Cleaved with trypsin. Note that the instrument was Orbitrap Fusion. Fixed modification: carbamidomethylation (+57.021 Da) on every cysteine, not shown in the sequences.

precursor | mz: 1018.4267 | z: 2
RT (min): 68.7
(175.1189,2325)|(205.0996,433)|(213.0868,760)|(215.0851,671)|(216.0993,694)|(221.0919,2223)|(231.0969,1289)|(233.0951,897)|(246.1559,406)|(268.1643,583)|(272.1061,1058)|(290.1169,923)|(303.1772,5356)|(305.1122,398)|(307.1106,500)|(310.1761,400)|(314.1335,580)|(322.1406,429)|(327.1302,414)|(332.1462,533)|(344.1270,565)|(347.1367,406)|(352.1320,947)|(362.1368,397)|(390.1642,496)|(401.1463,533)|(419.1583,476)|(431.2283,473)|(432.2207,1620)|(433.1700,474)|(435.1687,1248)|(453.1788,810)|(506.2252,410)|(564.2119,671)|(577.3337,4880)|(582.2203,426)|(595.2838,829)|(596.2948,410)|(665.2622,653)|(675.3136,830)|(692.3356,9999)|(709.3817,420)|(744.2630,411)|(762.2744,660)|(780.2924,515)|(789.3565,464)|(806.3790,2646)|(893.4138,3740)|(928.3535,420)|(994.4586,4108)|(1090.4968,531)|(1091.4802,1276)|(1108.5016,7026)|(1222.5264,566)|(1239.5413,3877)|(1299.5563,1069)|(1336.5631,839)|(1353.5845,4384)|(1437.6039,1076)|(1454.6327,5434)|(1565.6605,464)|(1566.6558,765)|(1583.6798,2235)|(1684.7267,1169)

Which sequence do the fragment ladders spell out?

The 2+ precursor at m/z 1018.4267 corresponds to a neutral mass of 2034.839 Da.

In the y series, reading runs from the C-terminus and begins at water plus a proton (19.018):
y1 175.1189: +156.1011 = R
y2 246.1559: +71.0370 = A
y3 303.1772: +57.0213 = G
y4 432.2207: +129.0435 = E
y5 595.2838: +163.0631 = Y
y6 692.3356: +97.0518 = P
y7 806.3790: +114.0434 = N
y8 893.4138: +87.0348 = S
y9 994.4586: +101.0448 = T
y10 1108.5016: +114.0430 = N
y11 1239.5413: +131.0397 = M
y12 1353.5845: +114.0432 = N
y13 1454.6327: +101.0482 = T
y14 1583.6798: +129.0471 = E
y15 1684.7267: +101.0469 = T
How far from the last y ion to MH+? 351.12 = an unassigned stretch

Reading from the N-terminal end, the b series starts at a proton (1.007):
b2 221.0919: +220.0846 = possibly G + Y (order not shown)
b3 352.1320: +131.0401 = M
b4 453.1788: +101.0468 = T
b5 582.2203: +129.0415 = E
b(n) 928.3535: +346.1332 = an unassigned stretch

So far the sequence reads <220.0846>MTETNMNTSNPYEGAR, with masses in place of the unread parts.

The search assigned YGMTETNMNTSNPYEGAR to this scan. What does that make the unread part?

- YG: calculated 220.085, observed 220.0846
Peptide mass: 2034.841 Da (calculated).

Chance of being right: 0.99
Fragment annotation:
y_1: 175.1189
y_2: 246.1559
y_3: 303.1772
y_4: 432.2207
y_5: 595.2838
y_6: 692.3356
y_7: 806.3790
y_8: 893.4138
y_9: 994.4586
y_10: 1108.5016
y_11: 1239.5413
y_12: 1353.5845
y_13: 1454.6327
y_14: 1583.6798
y_15: 1684.7267
b_2: 221.0919
b_3: 352.1320
b_4: 453.1788
b_5: 582.2203
b_8: 928.3535
y_6-NH3: 675.3136
y_7-NH3: 789.3565
y_10-H2O: 1090.4968
y_10-NH3: 1091.4802
y_11-NH3: 1222.5264
y_12-NH3: 1336.5631
y_13-NH3: 1437.6039
y_14-H2O: 1565.6605
y_14-NH3: 1566.6558
b_4-H2O: 435.1687
b_5-H2O: 564.2119
b_6-H2O: 665.2622
b_7-NH3: 780.2924
int MT-CO: 205.0996
int TE-H2O: 213.0868
int MT-H2O: 215.0851
int TN: 216.0993
int TE: 231.0969
int MT: 233.0951
int GMT-H2O: 272.1061
int GMT: 290.1169
int TET-H2O: 314.1335
int TET: 332.1462
int MTE-H2O: 344.1270
int TNM: 347.1367
int MTE: 362.1368
int PYE: 390.1642
int GMTE: 419.1583